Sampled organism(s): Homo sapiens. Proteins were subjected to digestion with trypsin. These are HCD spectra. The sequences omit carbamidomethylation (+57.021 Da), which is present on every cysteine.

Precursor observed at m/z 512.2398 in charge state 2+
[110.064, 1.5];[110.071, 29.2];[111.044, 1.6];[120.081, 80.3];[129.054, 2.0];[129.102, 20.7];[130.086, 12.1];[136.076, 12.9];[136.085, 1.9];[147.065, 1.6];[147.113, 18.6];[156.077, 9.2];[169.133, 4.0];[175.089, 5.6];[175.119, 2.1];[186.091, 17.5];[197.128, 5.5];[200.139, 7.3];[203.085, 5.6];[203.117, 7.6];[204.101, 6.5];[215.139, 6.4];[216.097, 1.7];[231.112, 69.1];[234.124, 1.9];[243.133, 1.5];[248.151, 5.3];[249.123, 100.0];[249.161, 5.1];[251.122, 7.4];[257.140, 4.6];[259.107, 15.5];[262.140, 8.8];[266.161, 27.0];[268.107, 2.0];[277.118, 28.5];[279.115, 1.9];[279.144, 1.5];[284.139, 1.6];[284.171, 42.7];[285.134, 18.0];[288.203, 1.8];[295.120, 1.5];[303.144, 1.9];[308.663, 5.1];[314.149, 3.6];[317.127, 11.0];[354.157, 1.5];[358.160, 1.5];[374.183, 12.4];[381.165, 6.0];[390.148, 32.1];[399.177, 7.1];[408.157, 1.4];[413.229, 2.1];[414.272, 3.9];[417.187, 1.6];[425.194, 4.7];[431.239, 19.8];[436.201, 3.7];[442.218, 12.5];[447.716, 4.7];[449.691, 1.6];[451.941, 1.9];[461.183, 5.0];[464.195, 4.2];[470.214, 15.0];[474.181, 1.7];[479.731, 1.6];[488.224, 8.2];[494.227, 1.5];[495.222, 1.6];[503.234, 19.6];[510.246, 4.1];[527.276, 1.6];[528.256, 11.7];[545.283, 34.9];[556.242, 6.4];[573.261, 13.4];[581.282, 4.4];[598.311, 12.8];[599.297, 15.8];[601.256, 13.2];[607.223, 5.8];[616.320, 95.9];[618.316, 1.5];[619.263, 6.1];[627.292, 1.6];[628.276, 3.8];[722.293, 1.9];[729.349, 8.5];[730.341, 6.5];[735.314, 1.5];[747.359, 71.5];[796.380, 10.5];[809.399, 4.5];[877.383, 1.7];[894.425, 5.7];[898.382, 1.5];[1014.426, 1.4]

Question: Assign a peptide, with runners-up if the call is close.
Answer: EFMANFHK
How sure: secure

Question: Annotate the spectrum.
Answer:
249.123 → a2
616.320 → y5
120.081 → Imm-F
747.359 → y6
284.171 → y2
545.283 → y4
390.148 → b3-H2O
110.071 → Imm-H
277.118 → b2
266.161 → y2-H2O
129.102 → y1-H2O
431.239 → y3
503.234 → parent-H2O^2
147.113 → y1
285.134 → int. FH
599.297 → y5-NH3
259.107 → b2-H2O
470.214 → int. ANFH
374.183 → y6^2
130.086 → y1-NH3
528.256 → y4-NH3
317.127 → int. MAN
251.122 → int. FM-CO
399.177 → int. NFH
894.425 → y7
175.089 → int. MA-CO
203.085 → int. MA
308.663 → y5^2
461.183 → b4-H2O
447.716 → y7^2
257.140 → int. FH-CO
464.195 → int. FMAN
413.229 → y3-H2O
279.115 → int. FM
722.293 → b6-H2O
408.157 → b3

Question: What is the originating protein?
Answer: Beta-1,4-galactosyltransferase 4 (B4GALT4, O60513), residues 46 to 53.

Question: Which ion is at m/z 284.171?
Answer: The ion y2 accounts for m/z 284.171: the last 2 residues (HK), charge 1+.

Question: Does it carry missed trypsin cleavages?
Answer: Missed cleavages: none.